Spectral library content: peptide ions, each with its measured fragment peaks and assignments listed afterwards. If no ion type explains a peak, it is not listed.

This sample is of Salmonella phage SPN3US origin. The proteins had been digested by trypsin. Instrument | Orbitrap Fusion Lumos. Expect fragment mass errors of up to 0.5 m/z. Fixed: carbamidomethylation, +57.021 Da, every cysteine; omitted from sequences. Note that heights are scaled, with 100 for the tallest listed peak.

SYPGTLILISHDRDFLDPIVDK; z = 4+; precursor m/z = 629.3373
129.14  15 "y1-H2O"
136.15  13 "imm(Y)"
147.17  8 "y1"
223.18  100 "a2"
251.15  12 "b2"
262.17  15 "y2"
361.22  13 "y3"
571.33  38 "y5"
572.29  11 "y5 M+1"
595.31  11 "y15^3"
723.24  7 "y19^3"
755.56  16 "y20^3"
779.08  26 "y13^2"
835.59  21 "y14^2"
892.21  30 "y15^2"
948.63  16 "y16^2"
1084.17  6 "y19^2"
Estimated probability: 99%